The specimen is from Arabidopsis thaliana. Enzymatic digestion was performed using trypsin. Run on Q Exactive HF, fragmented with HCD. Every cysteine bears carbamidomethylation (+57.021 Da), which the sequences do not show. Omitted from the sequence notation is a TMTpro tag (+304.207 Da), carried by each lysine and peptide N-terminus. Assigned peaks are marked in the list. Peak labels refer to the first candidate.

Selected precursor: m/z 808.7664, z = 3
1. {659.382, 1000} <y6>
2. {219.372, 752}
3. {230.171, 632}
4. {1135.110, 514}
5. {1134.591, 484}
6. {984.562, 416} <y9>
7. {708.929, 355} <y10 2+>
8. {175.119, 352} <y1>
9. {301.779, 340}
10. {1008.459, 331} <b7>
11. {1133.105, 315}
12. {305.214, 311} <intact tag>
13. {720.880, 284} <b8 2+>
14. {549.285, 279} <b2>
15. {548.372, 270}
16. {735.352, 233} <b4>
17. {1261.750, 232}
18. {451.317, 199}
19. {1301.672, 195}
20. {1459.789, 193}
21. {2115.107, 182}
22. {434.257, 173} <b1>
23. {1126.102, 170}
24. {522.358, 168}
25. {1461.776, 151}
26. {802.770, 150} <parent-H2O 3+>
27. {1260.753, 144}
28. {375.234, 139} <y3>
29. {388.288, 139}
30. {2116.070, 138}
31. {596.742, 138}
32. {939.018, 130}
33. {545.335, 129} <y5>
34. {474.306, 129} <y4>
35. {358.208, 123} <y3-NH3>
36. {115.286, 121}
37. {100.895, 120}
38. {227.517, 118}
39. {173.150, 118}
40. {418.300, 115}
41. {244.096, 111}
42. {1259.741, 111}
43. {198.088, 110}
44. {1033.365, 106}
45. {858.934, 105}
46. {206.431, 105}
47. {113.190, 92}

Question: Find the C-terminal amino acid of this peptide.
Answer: Arginine, symbol R.

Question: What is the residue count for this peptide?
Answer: 17 residues long.

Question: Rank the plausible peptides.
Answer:
* EDGEASDKPLDNAVLSR [99%]

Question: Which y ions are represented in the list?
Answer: y1, y3, y4, y5, y6, y9 and y10.

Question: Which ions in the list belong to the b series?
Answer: b1, b2, b4, b7 and b8.

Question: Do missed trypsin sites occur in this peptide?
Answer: Count: 0.

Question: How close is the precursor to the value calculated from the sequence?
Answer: With a calculated m/z of 808.7669, the error comes to -0.6 ppm.